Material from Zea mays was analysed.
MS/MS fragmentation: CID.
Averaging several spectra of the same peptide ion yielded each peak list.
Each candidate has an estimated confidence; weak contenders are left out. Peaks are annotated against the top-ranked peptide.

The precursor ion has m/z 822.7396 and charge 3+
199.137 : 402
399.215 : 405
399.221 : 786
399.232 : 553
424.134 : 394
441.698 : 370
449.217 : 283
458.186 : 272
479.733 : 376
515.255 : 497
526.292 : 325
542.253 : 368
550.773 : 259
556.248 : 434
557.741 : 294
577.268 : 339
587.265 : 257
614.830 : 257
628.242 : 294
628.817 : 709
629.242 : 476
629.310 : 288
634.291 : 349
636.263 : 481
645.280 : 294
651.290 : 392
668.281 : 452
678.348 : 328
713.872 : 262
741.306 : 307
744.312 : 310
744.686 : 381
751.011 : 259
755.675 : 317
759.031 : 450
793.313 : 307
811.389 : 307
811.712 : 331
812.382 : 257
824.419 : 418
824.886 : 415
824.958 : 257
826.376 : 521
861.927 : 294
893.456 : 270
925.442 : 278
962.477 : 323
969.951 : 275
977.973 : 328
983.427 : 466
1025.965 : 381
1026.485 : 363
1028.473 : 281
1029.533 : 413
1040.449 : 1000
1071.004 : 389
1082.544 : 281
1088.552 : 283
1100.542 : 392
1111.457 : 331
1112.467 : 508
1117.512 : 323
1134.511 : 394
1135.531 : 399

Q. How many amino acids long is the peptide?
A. A total of 27 residues.

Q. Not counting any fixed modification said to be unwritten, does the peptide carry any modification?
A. The answer is no.

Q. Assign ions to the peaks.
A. 449.22: y4, 651.29: y6, 441.70: y9²⁺, 983.43: y10, 1040.45: y11, 1111.46: y12, 556.25: y12²⁺, 634.29: y14²⁺, 811.39: y18²⁺, 861.93: y19²⁺, 1134.51: y25²⁺, 199.14: b2, 399.22: b4, 1029.53: b11, 1100.54: b12, 1025.97: y23-NH3²⁺, 1082.54: b12-H2O

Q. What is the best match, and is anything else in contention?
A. VVEANSGSTLAAVGVAGTGSSMAVHGH (confidence 0.99)